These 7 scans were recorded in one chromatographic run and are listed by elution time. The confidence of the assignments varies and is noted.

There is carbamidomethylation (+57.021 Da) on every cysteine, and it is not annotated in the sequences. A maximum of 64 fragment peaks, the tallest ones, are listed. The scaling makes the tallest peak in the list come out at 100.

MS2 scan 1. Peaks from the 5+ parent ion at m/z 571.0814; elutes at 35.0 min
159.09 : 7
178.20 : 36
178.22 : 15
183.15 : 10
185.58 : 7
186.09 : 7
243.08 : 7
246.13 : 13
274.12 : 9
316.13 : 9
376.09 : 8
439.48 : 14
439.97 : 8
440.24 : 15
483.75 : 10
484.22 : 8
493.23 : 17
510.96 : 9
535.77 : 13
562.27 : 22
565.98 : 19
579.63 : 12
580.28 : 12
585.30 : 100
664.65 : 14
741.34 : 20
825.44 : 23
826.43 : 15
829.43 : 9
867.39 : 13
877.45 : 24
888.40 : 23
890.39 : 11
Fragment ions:
440.24	y4
741.34	y7
877.45	y16^2
585.30	y16^3
888.40	b8
493.23	b9^2
484.22	b9-H2O^2
Assignment: SGQSEDRQPLPGQQM[Oxidation]TLKIEGDHGAR, possible, 60%

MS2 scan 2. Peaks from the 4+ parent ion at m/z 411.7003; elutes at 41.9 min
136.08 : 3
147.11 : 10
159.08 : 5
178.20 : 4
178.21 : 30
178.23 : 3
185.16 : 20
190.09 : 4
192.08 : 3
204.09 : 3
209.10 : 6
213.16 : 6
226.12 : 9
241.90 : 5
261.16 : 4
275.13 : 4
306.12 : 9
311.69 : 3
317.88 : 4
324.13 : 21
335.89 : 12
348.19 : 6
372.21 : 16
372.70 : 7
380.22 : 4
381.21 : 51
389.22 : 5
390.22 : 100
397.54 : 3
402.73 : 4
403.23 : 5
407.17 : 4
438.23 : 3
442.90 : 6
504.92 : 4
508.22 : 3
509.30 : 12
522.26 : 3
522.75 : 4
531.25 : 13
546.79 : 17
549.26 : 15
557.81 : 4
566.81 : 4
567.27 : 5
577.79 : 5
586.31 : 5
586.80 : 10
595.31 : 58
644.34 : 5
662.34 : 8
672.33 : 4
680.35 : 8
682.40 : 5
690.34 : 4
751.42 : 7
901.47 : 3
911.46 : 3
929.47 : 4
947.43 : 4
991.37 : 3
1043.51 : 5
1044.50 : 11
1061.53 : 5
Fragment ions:
147.11	y1
261.16	y2
348.19	y3
508.22	y4
546.79	y9^2
595.31	y10^2
442.90	y11^3
504.92	y13^3
586.31	y10-H2O^2
586.80	y10-NH3^2
324.13	int(DAH)
682.40	int(PPRLFA)
Assignment: MDAHPPRLFACSNK, confident, 99%

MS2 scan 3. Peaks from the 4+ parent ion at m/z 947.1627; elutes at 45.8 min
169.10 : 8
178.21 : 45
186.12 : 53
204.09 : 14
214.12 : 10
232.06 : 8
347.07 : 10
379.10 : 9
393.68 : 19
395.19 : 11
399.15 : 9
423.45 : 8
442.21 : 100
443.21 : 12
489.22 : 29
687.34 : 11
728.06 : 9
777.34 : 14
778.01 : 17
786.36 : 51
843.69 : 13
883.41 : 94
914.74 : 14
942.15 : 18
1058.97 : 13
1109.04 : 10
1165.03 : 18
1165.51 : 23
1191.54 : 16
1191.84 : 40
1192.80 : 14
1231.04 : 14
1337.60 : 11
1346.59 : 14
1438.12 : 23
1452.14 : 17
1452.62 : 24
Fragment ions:
489.22	y4
786.36	y7
393.68	y7^2
883.41	y8
442.21	y8^2
214.12	b2
1165.03	b20^2
1452.14	b25^2
186.12	a2
169.10	int(AP)
Assignment: NVPNCGRGYHLNEEGTRCVDVDECAPPAEPCGR, possible, 60%

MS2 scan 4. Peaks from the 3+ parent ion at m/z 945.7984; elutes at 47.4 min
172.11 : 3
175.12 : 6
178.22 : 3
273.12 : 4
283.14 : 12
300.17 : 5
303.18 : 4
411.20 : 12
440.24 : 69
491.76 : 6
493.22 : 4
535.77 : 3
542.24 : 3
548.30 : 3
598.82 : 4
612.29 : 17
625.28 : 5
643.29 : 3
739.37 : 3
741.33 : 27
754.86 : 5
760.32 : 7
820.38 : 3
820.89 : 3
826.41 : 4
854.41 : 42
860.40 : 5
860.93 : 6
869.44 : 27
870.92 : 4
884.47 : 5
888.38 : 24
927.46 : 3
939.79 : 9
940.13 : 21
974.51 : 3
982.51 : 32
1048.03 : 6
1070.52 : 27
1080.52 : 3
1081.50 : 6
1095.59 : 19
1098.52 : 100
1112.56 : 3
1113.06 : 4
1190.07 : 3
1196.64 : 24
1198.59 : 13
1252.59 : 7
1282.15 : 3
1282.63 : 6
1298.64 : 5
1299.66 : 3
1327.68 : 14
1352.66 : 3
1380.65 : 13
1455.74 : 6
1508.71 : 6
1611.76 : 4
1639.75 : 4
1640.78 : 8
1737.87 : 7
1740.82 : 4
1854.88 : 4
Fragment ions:
175.12	y1
303.18	y3
440.24	y4
612.29	y6
741.33	y7
854.41	y8
982.51	y9
491.76	y9^2
1095.59	y10
548.30	y10^2
1196.64	y11
598.82	y11^2
1327.68	y12
1455.74	y13
1737.87	y16
869.44	y16^2
974.51	y18^2
1282.15	y23^2
273.12	b3
760.32	b7
888.38	b8
493.22	b9^2
1098.52	b10
1252.59	b12
1380.65	b13
1508.71	b14
754.86	b14^2
1639.75	b15
820.38	b15^2
1740.82	b16
1048.03	b19^2
1112.56	b20^2
1198.59	b22^2
860.93	y16-NH3^2
1080.52	b10-H2O
1190.07	b22-NH3^2
1070.52	a10
1352.66	a13
1611.76	a15
939.79	prec-H2O^3
940.13	prec-NH3^3
283.14	int(PGQ)
411.20	int(PGQQ)
542.24	int(PGQQM)
643.29	int(PGQQMT)
1113.06	b20^2 isotope
Assignment: SGQSEDRQPLPGQQMTLKIEGDHGAR, confident, 99%

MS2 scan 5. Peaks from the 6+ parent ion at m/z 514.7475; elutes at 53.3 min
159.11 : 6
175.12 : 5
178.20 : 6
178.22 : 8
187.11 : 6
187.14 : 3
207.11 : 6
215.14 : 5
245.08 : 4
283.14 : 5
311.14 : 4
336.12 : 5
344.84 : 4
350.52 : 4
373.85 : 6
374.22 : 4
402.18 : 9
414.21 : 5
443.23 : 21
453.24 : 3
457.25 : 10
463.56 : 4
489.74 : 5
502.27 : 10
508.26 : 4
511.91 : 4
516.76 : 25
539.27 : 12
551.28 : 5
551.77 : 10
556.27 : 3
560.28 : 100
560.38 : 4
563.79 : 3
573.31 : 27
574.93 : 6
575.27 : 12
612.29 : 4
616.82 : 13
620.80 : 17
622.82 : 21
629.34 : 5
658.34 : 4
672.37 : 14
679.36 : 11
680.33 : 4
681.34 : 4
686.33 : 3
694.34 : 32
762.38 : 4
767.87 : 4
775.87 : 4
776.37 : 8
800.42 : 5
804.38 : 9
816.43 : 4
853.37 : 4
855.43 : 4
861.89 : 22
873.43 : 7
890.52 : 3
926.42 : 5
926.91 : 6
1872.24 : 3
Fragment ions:
175.12	y1
443.23	y7^2
516.76	y8^2
344.84	y8^3
560.28	y9^2
373.85	y9^3
616.82	y10^2
681.34	y11^2
511.91	y13^3
489.74	b8^2
539.27	b9^2
620.80	b10^2
414.21	b10^3
694.34	b11^2
775.87	b12^2
804.38	b13^2
861.89	b14^2
574.93	b14^3
926.42	b15^2
551.28	y9-H2O^2
551.77	y9-NH3^2
800.42	b7-H2O
612.29	b10-NH3^2
853.37	b14-NH3^2
245.08	int(DE)
283.14	int(YF-CO)
311.14	int(YF)
336.12	int(YGD)
Assignment: KNRPANHCVYFYGDEISFSCHGIRR, confident, 99%

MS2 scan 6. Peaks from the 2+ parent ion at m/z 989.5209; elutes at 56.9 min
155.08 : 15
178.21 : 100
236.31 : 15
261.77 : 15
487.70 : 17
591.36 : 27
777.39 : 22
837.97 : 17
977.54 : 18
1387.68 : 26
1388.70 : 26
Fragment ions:
591.36	y5
977.54	y9
837.97	y15^2
1387.68	b13
Assignment: SSEKRQAVDTAVDGVFIR, possible, 60%

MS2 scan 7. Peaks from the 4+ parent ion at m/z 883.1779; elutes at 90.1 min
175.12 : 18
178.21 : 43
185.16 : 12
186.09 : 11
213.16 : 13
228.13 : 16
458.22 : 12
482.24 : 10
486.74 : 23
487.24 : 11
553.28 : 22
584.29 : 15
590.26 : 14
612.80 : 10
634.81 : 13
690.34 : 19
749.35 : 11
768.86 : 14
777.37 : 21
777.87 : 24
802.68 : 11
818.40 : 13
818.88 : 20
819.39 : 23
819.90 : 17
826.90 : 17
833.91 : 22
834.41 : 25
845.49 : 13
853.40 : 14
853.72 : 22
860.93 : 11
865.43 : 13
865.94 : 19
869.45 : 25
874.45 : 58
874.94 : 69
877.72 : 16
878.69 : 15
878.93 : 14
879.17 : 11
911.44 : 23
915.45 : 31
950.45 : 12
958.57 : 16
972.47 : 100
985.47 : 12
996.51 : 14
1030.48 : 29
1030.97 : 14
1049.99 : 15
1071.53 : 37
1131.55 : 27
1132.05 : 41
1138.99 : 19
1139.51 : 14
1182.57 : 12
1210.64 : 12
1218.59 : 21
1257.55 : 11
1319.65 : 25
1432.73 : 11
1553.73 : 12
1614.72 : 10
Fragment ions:
175.12	y1
482.24	y4
553.28	y5
690.34	y6
818.40	y7
915.45	y8
458.22	y8^2
972.47	y9
486.74	y9^2
1071.53	y10
1218.59	y11
1319.65	y12
1432.73	y13
1131.55	y21^2
584.29	b11^2
634.81	b12^2
818.88	b16^2
911.44	b18^2
878.69	prec-H2O^4
878.93	prec-NH3^4
819.39	b16^2 isotope
879.17	prec-NH3^4 isotope
1132.05	y21^2 isotope
Assignment: EGETKAVDTVHTPEAAANFELTFVGPQHAGSYR, probable, 90%

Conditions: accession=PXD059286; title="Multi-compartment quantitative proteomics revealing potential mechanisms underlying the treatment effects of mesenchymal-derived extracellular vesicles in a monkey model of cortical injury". Sampled organism(s): Macaca mulatta. Recorded for this sample: material: depleted plasma; health: cortical injury of primary motor cortex; time: 14 days after injury (before second infusion). enzyme=trypsin. Instrument: Orbitrap Fusion Lumos (fragmentation by HCD).